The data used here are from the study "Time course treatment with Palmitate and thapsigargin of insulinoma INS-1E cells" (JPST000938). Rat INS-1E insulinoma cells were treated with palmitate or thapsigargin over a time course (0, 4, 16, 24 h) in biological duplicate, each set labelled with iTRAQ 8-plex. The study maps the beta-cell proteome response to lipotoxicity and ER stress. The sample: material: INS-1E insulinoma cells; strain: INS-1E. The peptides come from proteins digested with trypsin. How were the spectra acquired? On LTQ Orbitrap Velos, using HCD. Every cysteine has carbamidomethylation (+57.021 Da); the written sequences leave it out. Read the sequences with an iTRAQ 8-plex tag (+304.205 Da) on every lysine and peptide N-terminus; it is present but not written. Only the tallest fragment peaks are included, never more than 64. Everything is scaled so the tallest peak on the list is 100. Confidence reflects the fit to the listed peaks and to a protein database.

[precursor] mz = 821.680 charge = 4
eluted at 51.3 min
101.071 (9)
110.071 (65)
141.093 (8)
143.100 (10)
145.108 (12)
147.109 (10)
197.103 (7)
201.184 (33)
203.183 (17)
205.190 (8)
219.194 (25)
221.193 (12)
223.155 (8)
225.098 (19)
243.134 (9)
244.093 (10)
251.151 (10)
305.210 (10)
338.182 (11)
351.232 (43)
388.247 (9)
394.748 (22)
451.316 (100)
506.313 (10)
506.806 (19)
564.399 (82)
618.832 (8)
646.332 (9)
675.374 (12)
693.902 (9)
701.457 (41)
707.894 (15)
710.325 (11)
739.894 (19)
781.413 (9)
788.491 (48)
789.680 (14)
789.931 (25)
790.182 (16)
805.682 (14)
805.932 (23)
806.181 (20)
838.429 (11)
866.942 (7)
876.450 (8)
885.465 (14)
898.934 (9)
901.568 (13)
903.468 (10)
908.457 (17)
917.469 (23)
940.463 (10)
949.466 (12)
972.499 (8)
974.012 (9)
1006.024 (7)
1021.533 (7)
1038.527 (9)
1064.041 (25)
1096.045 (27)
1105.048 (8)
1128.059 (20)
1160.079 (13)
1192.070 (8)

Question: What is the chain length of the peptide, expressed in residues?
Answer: It contains 23 residues.

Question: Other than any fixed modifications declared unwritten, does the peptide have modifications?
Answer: Yes, the peptide carries oxidation on M1 and oxidation on M11.

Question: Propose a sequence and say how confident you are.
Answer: M[Oxidation]EEIGRISIEM[Oxidation]NGTLEDQLSHLK
Conf.: 0.99

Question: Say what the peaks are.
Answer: 451.316 [y1]; 564.399 [y2]; 110.071 [imm. H]; 788.491 [y4]; 351.232 [y3(2+)]; 701.457 [y3]; 805.932 [parent-CH4SO(4+) 13C]; 394.748 [y4(2+)]; 1128.059 [b17(2+)]; 806.181 [parent-CH4SO(4+) 13C2]; 739.894 [b10(2+)]; 225.098 [int SH]; 506.806 [y6-NH3(2+)]; 805.682 [parent-CH4SO(4+)]; 901.568 [y5]; 949.466 [b14(2+)]; 675.374 [b9(2+)]; 710.325 [b3]; 338.182 [int LSH]; 244.093 [int DQ]; 305.210 [whole tag]; 903.468 [y13(2+)]; 251.151 [int HL]; 506.313 [y6-H2O(2+)]; 940.463 [b14-H2O(2+)]; 693.902 [y9(2+)]; 243.134 [int EI]; 101.071 [imm. Q]; 898.934 [b13(2+)]; 646.332 [b3-CH4SO]; 1192.070 [b18(2+)]; 618.832 [b8(2+)]; 223.155 [int HL-CO]; 197.103 [int SH-CO]

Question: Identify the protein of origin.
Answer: Alpha-actinin-4 (Actn4, Q9QXQ0, Rattus norvegicus), residues 669 to 691 (not unique: other genes encoding it, 3).

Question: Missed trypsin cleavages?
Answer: Missed after R6; count 1.

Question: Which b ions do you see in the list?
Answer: b3, b8, b9, b10, b13, b14, b17 and b18.

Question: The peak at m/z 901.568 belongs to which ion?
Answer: m/z 901.568, ion y5, the last 5 residues (LSHLK), charge 1+.